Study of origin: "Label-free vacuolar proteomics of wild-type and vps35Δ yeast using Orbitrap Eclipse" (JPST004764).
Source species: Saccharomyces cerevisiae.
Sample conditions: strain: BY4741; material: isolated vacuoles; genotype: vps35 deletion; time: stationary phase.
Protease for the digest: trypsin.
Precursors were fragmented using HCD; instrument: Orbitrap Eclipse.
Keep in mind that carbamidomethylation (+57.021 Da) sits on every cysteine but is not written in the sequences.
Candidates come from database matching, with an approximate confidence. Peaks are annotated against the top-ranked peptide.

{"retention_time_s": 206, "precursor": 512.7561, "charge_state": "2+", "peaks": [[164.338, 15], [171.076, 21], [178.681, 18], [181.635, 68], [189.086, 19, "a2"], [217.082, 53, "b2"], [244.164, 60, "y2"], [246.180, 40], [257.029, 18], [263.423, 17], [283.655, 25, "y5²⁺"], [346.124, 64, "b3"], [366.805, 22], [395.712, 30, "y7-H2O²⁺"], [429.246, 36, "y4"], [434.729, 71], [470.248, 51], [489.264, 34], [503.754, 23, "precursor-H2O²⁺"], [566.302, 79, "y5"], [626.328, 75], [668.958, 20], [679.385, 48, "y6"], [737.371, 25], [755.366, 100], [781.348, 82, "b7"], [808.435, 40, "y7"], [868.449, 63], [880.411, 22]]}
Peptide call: TDELHANPK
Confidence: confident, 99%
Other contenders: -
Chemical formula: C43H69N13O16; Share of listed intensity explained: 45%; Source protein: Heat shock protein 70 homolog LHS1 (LHS1, P36016); Protein positions: 299-307; Species: Saccharomyces cerevisiae